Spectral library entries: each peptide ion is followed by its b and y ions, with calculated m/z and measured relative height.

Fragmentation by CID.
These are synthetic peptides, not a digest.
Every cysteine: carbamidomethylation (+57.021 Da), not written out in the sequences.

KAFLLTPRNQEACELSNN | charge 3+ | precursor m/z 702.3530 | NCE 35
<pre>
  m_z = 200.139, ab = 1, id = b2
  m_z = 247.104, ab = 2, id = y2
  m_z = 287.192, ab = 1, id = b5++
  m_z = 334.136, ab = 6, id = y3
  m_z = 337.715, ab = 1, id = b6++
  m_z = 347.208, ab = 1, id = b3
  m_z = 386.242, ab = 1, id = b7++
  m_z = 447.220, ab = 3, id = y4
  m_z = 460.292, ab = 1, id = b4
  m_z = 464.292, ab = 1, id = b8++
  m_z = 521.314, ab = 1, id = b9++
  m_z = 573.376, ab = 3, id = b5
  m_z = 576.262, ab = 3, id = y5
  m_z = 585.343, ab = 4, id = b10++
  m_z = 649.864, ab = 5, id = b11++
  m_z = 667.791, ab = 1, id = y11++
  m_z = 674.424, ab = 3, id = b6
  m_z = 685.383, ab = 18, id = b12++
  m_z = 716.318, ab = 2, id = y12++
  m_z = 736.293, ab = 2, id = y6
  m_z = 765.398, ab = 14, id = b13++
  m_z = 766.842, ab = 6, id = y13++
  m_z = 771.476, ab = 1, id = b7
  m_z = 807.330, ab = 1, id = y7
  m_z = 823.384, ab = 1, id = y14++
  m_z = 829.920, ab = 36, id = b14++
  m_z = 879.926, ab = 1, id = y15++
  m_z = 886.462, ab = 100, id = b15++
  m_z = 927.577, ab = 1, id = b8
  m_z = 929.978, ab = 44, id = b16++
  m_z = 936.373, ab = 1, id = y8
  m_z = 953.460, ab = 1, id = y16++
  m_z = 986.999, ab = 42, id = b17++
  m_z = 988.978, ab = 2, id = y17++
  m_z = 1041.620, ab = 1, id = b9
  m_z = 1064.431, ab = 1, id = y9
  m_z = 1169.679, ab = 1, id = b10
  m_z = 1178.474, ab = 1, id = y10
  m_z = 1298.722, ab = 1, id = b11
  m_z = 1369.759, ab = 1, id = b12
  m_z = 1431.628, ab = 1, id = y12
</pre>

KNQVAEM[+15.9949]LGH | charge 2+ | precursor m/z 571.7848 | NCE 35
<pre>
  m_z = 213.098, ab = 23, id = y2
  m_z = 243.145, ab = 20, id = b2
  m_z = 271.158, ab = 1, id = b5++
  m_z = 326.182, ab = 16, id = y3
  m_z = 337.152, ab = 6, id = y6++
  m_z = 371.204, ab = 6, id = b3
  m_z = 386.687, ab = 1, id = y7++
  m_z = 409.197, ab = 10, id = b7++
  m_z = 450.716, ab = 1, id = y8++
  m_z = 465.739, ab = 1, id = b8++
  m_z = 470.272, ab = 19, id = b4
  m_z = 473.218, ab = 31, id = y4
  m_z = 494.250, ab = 2, id = b9++
  m_z = 507.737, ab = 12, id = y9++
  m_z = 541.309, ab = 24, id = b5
  m_z = 602.260, ab = 30, id = y5
  m_z = 670.352, ab = 22, id = b6
  m_z = 673.297, ab = 94, id = y6
  m_z = 772.366, ab = 59, id = y7
  m_z = 817.387, ab = 11, id = b7
  m_z = 900.424, ab = 17, id = y8
  m_z = 930.471, ab = 28, id = b8
  m_z = 987.493, ab = 68, id = b9
  m_z = 1014.467, ab = 100, id = y9
</pre>

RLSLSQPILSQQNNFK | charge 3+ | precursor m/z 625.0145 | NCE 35
<pre>
  m_z = 270.192, ab = 18, id = b2
  m_z = 279.174, ab = 1, id = b5++
  m_z = 294.181, ab = 10, id = y2
  m_z = 325.666, ab = 4, id = y5++
  m_z = 343.203, ab = 8, id = b6++
  m_z = 357.224, ab = 5, id = b3
  m_z = 389.696, ab = 5, id = y6++
  m_z = 391.730, ab = 30, id = b7++
  m_z = 408.224, ab = 9, id = y3
  m_z = 433.212, ab = 27, id = y7++
  m_z = 448.272, ab = 65, id = b8++
  m_z = 470.309, ab = 10, id = b4
  m_z = 489.754, ab = 24, id = y8++
  m_z = 504.814, ab = 100, id = b9++
  m_z = 522.267, ab = 49, id = y4
  m_z = 546.296, ab = 9, id = y9++
  m_z = 548.330, ab = 38, id = b10++
  m_z = 557.341, ab = 15, id = b5
  m_z = 594.822, ab = 79, id = y10++
  m_z = 612.359, ab = 53, id = b11++
  m_z = 650.326, ab = 45, id = y5
  m_z = 658.852, ab = 5, id = y11++
  m_z = 676.388, ab = 30, id = b12++
  m_z = 685.399, ab = 70, id = b6
  m_z = 702.367, ab = 8, id = y12++
  m_z = 733.410, ab = 18, id = b13++
  m_z = 758.910, ab = 6, id = y13++
  m_z = 778.384, ab = 26, id = y6
  m_z = 782.452, ab = 4, id = b7
  m_z = 790.431, ab = 37, id = b14++
  m_z = 802.426, ab = 4, id = y14++
  m_z = 863.965, ab = 59, id = b15++
  m_z = 865.416, ab = 74, id = y7
  m_z = 895.536, ab = 29, id = b8
  m_z = 978.500, ab = 58, id = y8
  m_z = 1008.620, ab = 19, id = b9
  m_z = 1091.584, ab = 2, id = y9
  m_z = 1095.652, ab = 2, id = b10
  m_z = 1188.637, ab = 6, id = y10
  m_z = 1223.711, ab = 1, id = b11
  m_z = 1403.728, ab = 1, id = y12
</pre>

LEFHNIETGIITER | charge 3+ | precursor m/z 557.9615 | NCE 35
<pre>
  m_z = 175.119, ab = 1, id = y1
  m_z = 203.108, ab = 1, id = y3++
  m_z = 243.134, ab = 5, id = b2
  m_z = 259.650, ab = 8, id = y4++
  m_z = 264.134, ab = 1, id = b4++
  m_z = 304.162, ab = 7, id = y2
  m_z = 316.192, ab = 5, id = y5++
  m_z = 377.698, ab = 2, id = b6++
  m_z = 390.202, ab = 1, id = b3
  m_z = 405.209, ab = 52, id = y3
  m_z = 459.748, ab = 1, id = y8++
  m_z = 516.290, ab = 1, id = y9++
  m_z = 518.293, ab = 100, id = y4
  m_z = 521.254, ab = 16, id = b9++
  m_z = 527.261, ab = 3, id = b4
  m_z = 573.312, ab = 1, id = y10++
  m_z = 577.796, ab = 29, id = b10++
  m_z = 631.377, ab = 15, id = y5
  m_z = 634.338, ab = 14, id = b11++
  m_z = 641.304, ab = 5, id = b5
  m_z = 684.862, ab = 9, id = b12++
  m_z = 688.399, ab = 21, id = y6
  m_z = 715.375, ab = 10, id = y12++
  m_z = 749.383, ab = 1, id = b13++
  m_z = 754.388, ab = 7, id = b6
  m_z = 779.897, ab = 1, id = y13++
  m_z = 789.446, ab = 19, id = y7
  m_z = 883.431, ab = 13, id = b7
  m_z = 918.489, ab = 3, id = y8
  m_z = 984.479, ab = 3, id = b8
  m_z = 1031.573, ab = 1, id = y9
  m_z = 1041.500, ab = 16, id = b9
  m_z = 1145.616, ab = 1, id = y10
  m_z = 1154.584, ab = 8, id = b10
  m_z = 1267.668, ab = 1, id = b11
</pre>

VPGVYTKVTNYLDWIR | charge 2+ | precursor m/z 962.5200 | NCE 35
<pre>
  m_z = 288.203, ab = 1, id = y2
  m_z = 353.218, ab = 5, id = b4
  m_z = 473.274, ab = 1, id = b9++
  m_z = 474.282, ab = 62, id = y3
  m_z = 516.282, ab = 8, id = b5
  m_z = 530.295, ab = 1, id = b10++
  m_z = 589.309, ab = 18, id = y4
  m_z = 590.311, ab = 7, id = y9++
  m_z = 617.329, ab = 3, id = b6
  m_z = 654.359, ab = 6, id = y10++
  m_z = 668.369, ab = 1, id = b12++
  m_z = 702.393, ab = 13, id = y5
  m_z = 704.883, ab = 3, id = y11++
  m_z = 725.882, ab = 1, id = b13++
  m_z = 745.424, ab = 28, id = b7
  m_z = 786.414, ab = 25, id = y12++
  m_z = 818.922, ab = 2, id = b14++
  m_z = 835.949, ab = 15, id = y13++
  m_z = 844.493, ab = 22, id = b8
  m_z = 864.459, ab = 40, id = y14++
  m_z = 865.457, ab = 30, id = y6
  m_z = 875.464, ab = 1, id = b15++
  m_z = 912.986, ab = 92, id = y15++
  m_z = 945.540, ab = 15, id = b9
  m_z = 979.500, ab = 26, id = y7
  m_z = 1059.583, ab = 6, id = b10
  m_z = 1080.547, ab = 100, id = y8
  m_z = 1179.616, ab = 97, id = y9
  m_z = 1222.647, ab = 4, id = b11
  m_z = 1307.711, ab = 37, id = y10
  m_z = 1335.731, ab = 7, id = b12
  m_z = 1408.758, ab = 42, id = y11
  m_z = 1450.758, ab = 26, id = b13
  m_z = 1571.822, ab = 33, id = y12
  m_z = 1636.837, ab = 2, id = b14
  m_z = 1670.890, ab = 2, id = y13
  m_z = 1727.911, ab = 7, id = y14
  m_z = 1749.921, ab = 4, id = b15
  m_z = 1824.964, ab = 1, id = y15
</pre>

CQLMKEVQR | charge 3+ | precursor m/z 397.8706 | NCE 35
<pre>
  m_z = 152.092, ab = 1, id = y2++
  m_z = 175.119, ab = 11, id = y1
  m_z = 266.148, ab = 2, id = y4++
  m_z = 289.096, ab = 18, id = b2
  m_z = 303.178, ab = 24, id = y2
  m_z = 395.716, ab = 1, id = y6++
  m_z = 402.181, ab = 30, id = b3
  m_z = 402.246, ab = 30, id = y3
  m_z = 445.217, ab = 5, id = b7++
  m_z = 452.258, ab = 100, id = y7++
  m_z = 509.246, ab = 3, id = b8++
  m_z = 516.287, ab = 9, id = y8++
  m_z = 531.289, ab = 42, id = y4
  m_z = 533.221, ab = 14, id = b4
  m_z = 659.383, ab = 9, id = y5
  m_z = 661.316, ab = 3, id = b5
  m_z = 790.359, ab = 3, id = b6
  m_z = 790.424, ab = 3, id = y6
  m_z = 889.427, ab = 1, id = b7
  m_z = 903.508, ab = 1, id = y7
</pre>

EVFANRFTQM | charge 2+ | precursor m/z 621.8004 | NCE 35
<pre>
  m_z = 229.118, ab = 11, id = b2
  m_z = 278.117, ab = 31, id = y2
  m_z = 359.188, ab = 9, id = b6++
  m_z = 376.187, ab = 13, id = b3
  m_z = 379.165, ab = 27, id = y3
  m_z = 434.211, ab = 8, id = y7++
  m_z = 447.224, ab = 15, id = b4
  m_z = 483.246, ab = 12, id = b8++
  m_z = 507.745, ab = 100, id = y8++
  m_z = 526.233, ab = 27, id = y4
  m_z = 547.275, ab = 94, id = b9++
  m_z = 557.279, ab = 49, id = y9++
  m_z = 561.267, ab = 26, id = b5
  m_z = 682.334, ab = 21, id = y5
  m_z = 717.368, ab = 22, id = b6
  m_z = 796.377, ab = 33, id = y6
  m_z = 864.436, ab = 32, id = b7
  m_z = 867.414, ab = 27, id = y7
  m_z = 965.484, ab = 65, id = b8
  m_z = 1014.483, ab = 43, id = y8
  m_z = 1093.542, ab = 17, id = b9
</pre>

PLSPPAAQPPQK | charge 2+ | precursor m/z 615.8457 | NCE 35
<pre>
  m_z = 211.144, ab = 6, id = b2
  m_z = 275.171, ab = 1, id = y2
  m_z = 298.176, ab = 15, id = b3
  m_z = 370.208, ab = 1, id = y7++
  m_z = 372.224, ab = 1, id = y3
  m_z = 395.229, ab = 1, id = b4
  m_z = 418.735, ab = 8, id = y8++
  m_z = 467.261, ab = 100, id = y9++
  m_z = 469.277, ab = 13, id = y4
  m_z = 492.282, ab = 1, id = b5
  m_z = 510.777, ab = 38, id = y10++
  m_z = 563.319, ab = 2, id = b6
  m_z = 567.319, ab = 1, id = y11++
  m_z = 597.336, ab = 4, id = y5
  m_z = 634.356, ab = 2, id = b7
  m_z = 668.373, ab = 3, id = y6
  m_z = 739.410, ab = 3, id = y7
  m_z = 762.414, ab = 8, id = b8
  m_z = 836.462, ab = 17, id = y8
  m_z = 859.467, ab = 1, id = b9
  m_z = 933.515, ab = 41, id = y9
  m_z = 956.520, ab = 1, id = b10
  m_z = 1020.547, ab = 26, id = y10
  m_z = 1084.579, ab = 1, id = b11
  m_z = 1133.631, ab = 1, id = y11
</pre>

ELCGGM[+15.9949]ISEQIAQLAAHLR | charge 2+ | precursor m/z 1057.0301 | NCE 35
<pre>
  m_z = 403.165, ab = 1, id = b3
  m_z = 425.262, ab = 23, id = y3
  m_z = 460.186, ab = 2, id = b4
  m_z = 496.299, ab = 37, id = y4
  m_z = 517.208, ab = 1, id = b5
  m_z = 567.336, ab = 44, id = y5
  m_z = 625.354, ab = 1, id = y11++
  m_z = 664.243, ab = 7, id = b6
  m_z = 680.420, ab = 34, id = y6
  m_z = 725.412, ab = 2, id = y13++
  m_z = 777.327, ab = 6, id = b7
  m_z = 798.930, ab = 3, id = y14++
  m_z = 808.479, ab = 38, id = y7
  m_z = 827.441, ab = 4, id = y15++
  m_z = 855.951, ab = 20, id = y16++
  m_z = 864.359, ab = 4, id = b8
  m_z = 879.516, ab = 81, id = y8
  m_z = 913.432, ab = 2, id = b17++
  m_z = 935.967, ab = 35, id = y17++
  m_z = 969.974, ab = 1, id = b18++
  m_z = 992.509, ab = 100, id = y18++
  m_z = 992.600, ab = 100, id = y9
  m_z = 993.402, ab = 65, id = b9
  m_z = 1120.659, ab = 36, id = y10
  m_z = 1121.460, ab = 30, id = b10
  m_z = 1234.544, ab = 10, id = b11
  m_z = 1249.701, ab = 21, id = y11
  m_z = 1305.581, ab = 9, id = b12
  m_z = 1336.733, ab = 61, id = y12
  m_z = 1433.640, ab = 7, id = b13
  m_z = 1449.817, ab = 18, id = y13
  m_z = 1546.724, ab = 7, id = b14
  m_z = 1596.853, ab = 2, id = y14
  m_z = 1617.761, ab = 9, id = b15
  m_z = 1653.874, ab = 2, id = y15
  m_z = 1688.798, ab = 5, id = b16
  m_z = 1710.896, ab = 4, id = y16
  m_z = 1825.857, ab = 5, id = b17
  m_z = 1870.926, ab = 1, id = y17
  m_z = 1938.941, ab = 8, id = b18
</pre>

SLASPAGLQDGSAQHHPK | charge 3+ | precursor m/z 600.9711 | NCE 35
<pre>
  m_z = 191.116, ab = 1, id = y3++
  m_z = 201.123, ab = 6, id = b2
  m_z = 244.166, ab = 1, id = y2
  m_z = 259.645, ab = 1, id = y4++
  m_z = 272.160, ab = 3, id = b3
  m_z = 359.193, ab = 4, id = b4
  m_z = 359.193, ab = 4, id = y6++
  m_z = 381.224, ab = 1, id = y3
  m_z = 402.709, ab = 1, id = y7++
  m_z = 431.220, ab = 1, id = y8++
  m_z = 456.245, ab = 1, id = b5
  m_z = 488.733, ab = 1, id = y9++
  m_z = 518.283, ab = 1, id = y4
  m_z = 527.282, ab = 1, id = b6
  m_z = 552.763, ab = 1, id = y10++
  m_z = 584.304, ab = 1, id = b7
  m_z = 609.305, ab = 1, id = y11++
  m_z = 637.815, ab = 2, id = y12++
  m_z = 646.342, ab = 1, id = y5
  m_z = 673.334, ab = 1, id = y13++
  m_z = 697.388, ab = 1, id = b8
  m_z = 710.844, ab = 1, id = b15++
  m_z = 717.379, ab = 1, id = y6
  m_z = 721.860, ab = 40, id = y14++
  m_z = 765.376, ab = 28, id = y15++
  m_z = 779.374, ab = 1, id = b16++
  m_z = 800.895, ab = 100, id = y16++
  m_z = 804.411, ab = 1, id = y7
  m_z = 825.446, ab = 1, id = b9
  m_z = 857.437, ab = 1, id = y17++
  m_z = 861.433, ab = 1, id = y8
  m_z = 940.473, ab = 1, id = b10
  m_z = 976.460, ab = 1, id = y9
  m_z = 997.495, ab = 1, id = b11
  m_z = 1084.527, ab = 1, id = b12
  m_z = 1104.518, ab = 1, id = y10
  m_z = 1155.564, ab = 1, id = b13
  m_z = 1274.624, ab = 1, id = y12
</pre>

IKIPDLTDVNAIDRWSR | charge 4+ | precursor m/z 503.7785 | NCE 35
<pre>
  m_z = 175.119, ab = 1, id = y1
  m_z = 202.115, ab = 1, id = y4+++
  m_z = 242.186, ab = 13, id = b2
  m_z = 262.151, ab = 1, id = y2
  m_z = 278.152, ab = 1, id = y6+++
  m_z = 284.179, ab = 3, id = b5++
  m_z = 301.831, ab = 1, id = y7+++
  m_z = 302.669, ab = 7, id = y4++
  m_z = 339.846, ab = 2, id = y8+++
  m_z = 340.721, ab = 16, id = b6++
  m_z = 355.270, ab = 7, id = b3
  m_z = 360.183, ab = 4, id = y5++
  m_z = 372.868, ab = 8, id = y9+++
  m_z = 391.245, ab = 33, id = b7++
  m_z = 411.211, ab = 8, id = y10+++
  m_z = 416.725, ab = 12, id = y6++
  m_z = 444.893, ab = 55, id = y11+++
  m_z = 448.758, ab = 16, id = b8++
  m_z = 452.243, ab = 16, id = y7++
  m_z = 452.323, ab = 16, id = b4
  m_z = 498.292, ab = 1, id = b9++
  m_z = 509.265, ab = 25, id = y8++
  m_z = 522.295, ab = 1, id = b14+++
  m_z = 553.281, ab = 14, id = y14+++
  m_z = 555.314, ab = 3, id = b10++
  m_z = 558.799, ab = 37, id = y9++
  m_z = 567.350, ab = 18, id = b5
  m_z = 584.321, ab = 1, id = b15+++
  m_z = 590.976, ab = 37, id = y15+++
  m_z = 604.331, ab = 2, id = y4
  m_z = 613.332, ab = 1, id = b16+++
  m_z = 616.313, ab = 100, id = y10++
  m_z = 633.674, ab = 18, id = y16+++
  m_z = 647.374, ab = 1, id = b12++
  m_z = 666.836, ab = 83, id = y11++
  m_z = 680.434, ab = 20, id = b6
  m_z = 704.888, ab = 1, id = b13++
  m_z = 723.378, ab = 7, id = y12++
  m_z = 780.892, ab = 1, id = y13++
  m_z = 781.482, ab = 7, id = b7
  m_z = 829.418, ab = 2, id = y14++
  m_z = 832.442, ab = 1, id = y6
  m_z = 885.960, ab = 1, id = y15++
  m_z = 896.509, ab = 5, id = b8
  m_z = 903.480, ab = 1, id = y7
  m_z = 919.494, ab = 1, id = b16++
  m_z = 950.008, ab = 1, id = y16++
  m_z = 995.577, ab = 1, id = b9
  m_z = 1109.620, ab = 1, id = b10
</pre>

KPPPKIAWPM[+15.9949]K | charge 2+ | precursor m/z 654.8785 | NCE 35
<pre>
  m_z = 226.155, ab = 5, id = b2
  m_z = 294.148, ab = 1, id = y2
  m_z = 323.208, ab = 1, id = b3
  m_z = 331.223, ab = 1, id = b6++
  m_z = 381.204, ab = 1, id = y6++
  m_z = 391.201, ab = 11, id = y3
  m_z = 420.261, ab = 1, id = b4
  m_z = 445.252, ab = 2, id = y7++
  m_z = 459.782, ab = 2, id = b8++
  m_z = 493.778, ab = 4, id = y8++
  m_z = 508.308, ab = 3, id = b9++
  m_z = 542.305, ab = 21, id = y9++
  m_z = 548.355, ab = 2, id = b5
  m_z = 577.280, ab = 5, id = y4
  m_z = 581.826, ab = 9, id = b10++
  m_z = 590.831, ab = 100, id = y10++
  m_z = 648.317, ab = 3, id = y5
  m_z = 661.440, ab = 2, id = b6
  m_z = 732.477, ab = 3, id = b7
  m_z = 761.401, ab = 2, id = y6
  m_z = 889.496, ab = 1, id = y7
  m_z = 918.556, ab = 18, id = b8
  m_z = 986.549, ab = 7, id = y8
  m_z = 1015.609, ab = 1, id = b9
  m_z = 1083.602, ab = 21, id = y9
  m_z = 1162.644, ab = 3, id = b10
  m_z = 1180.655, ab = 4, id = y10
</pre>

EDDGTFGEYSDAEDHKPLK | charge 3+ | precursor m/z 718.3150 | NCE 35
<pre>
  m_z = 243.176, ab = 1, id = y4++
  m_z = 245.077, ab = 1, id = b2
  m_z = 260.197, ab = 1, id = y2
  m_z = 311.705, ab = 2, id = y5++
  m_z = 357.250, ab = 1, id = y3
  m_z = 360.104, ab = 1, id = b3
  m_z = 369.219, ab = 1, id = y6++
  m_z = 417.125, ab = 1, id = b4
  m_z = 433.740, ab = 1, id = y7++
  m_z = 469.259, ab = 2, id = y8++
  m_z = 485.345, ab = 1, id = y4
  m_z = 518.173, ab = 2, id = b5
  m_z = 526.772, ab = 2, id = y9++
  m_z = 570.288, ab = 4, id = y10++
  m_z = 622.404, ab = 3, id = y5
  m_z = 651.820, ab = 13, id = y11++
  m_z = 665.241, ab = 1, id = b6
  m_z = 722.263, ab = 1, id = b7
  m_z = 744.852, ab = 94, id = y13++
  m_z = 818.386, ab = 100, id = y14++
  m_z = 851.305, ab = 1, id = b8
  m_z = 866.473, ab = 1, id = y7
  m_z = 868.910, ab = 14, id = y15++
  m_z = 897.421, ab = 14, id = y16++
  m_z = 898.848, ab = 3, id = b16++
  m_z = 937.510, ab = 1, id = y8
  m_z = 947.374, ab = 1, id = b17++
  m_z = 954.934, ab = 17, id = y17++
  m_z = 1003.916, ab = 1, id = b18++
  m_z = 1012.448, ab = 1, id = y18++
  m_z = 1014.369, ab = 1, id = b9
  m_z = 1052.537, ab = 1, id = y9
  m_z = 1101.401, ab = 1, id = b10
  m_z = 1139.569, ab = 1, id = y10
  m_z = 1216.428, ab = 1, id = b11
  m_z = 1287.465, ab = 1, id = b12
  m_z = 1302.632, ab = 1, id = y11
  m_z = 1416.507, ab = 1, id = b13
  m_z = 1531.534, ab = 1, id = b14
</pre>

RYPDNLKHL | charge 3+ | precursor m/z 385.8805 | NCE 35
<pre>
  m_z = 132.102, ab = 22, id = y1
  m_z = 199.132, ab = 1, id = y3++
  m_z = 209.116, ab = 3, id = b3++
  m_z = 255.674, ab = 9, id = y4++
  m_z = 269.161, ab = 26, id = y2
  m_z = 312.695, ab = 100, id = y5++
  m_z = 320.172, ab = 34, id = b2
  m_z = 323.651, ab = 2, id = b5++
  m_z = 370.208, ab = 2, id = y6++
  m_z = 380.193, ab = 63, id = b6++
  m_z = 397.256, ab = 20, id = y3
  m_z = 417.224, ab = 1, id = b3
  m_z = 444.240, ab = 1, id = b7++
  m_z = 500.267, ab = 4, id = y8++
  m_z = 510.340, ab = 15, id = y4
  m_z = 512.770, ab = 56, id = b8++
  m_z = 532.251, ab = 80, id = b4
  m_z = 624.383, ab = 8, id = y5
  m_z = 646.294, ab = 19, id = b5
  m_z = 739.410, ab = 1, id = y6
  m_z = 759.378, ab = 2, id = b6
  m_z = 836.462, ab = 1, id = y7
  m_z = 887.473, ab = 14, id = b7
</pre>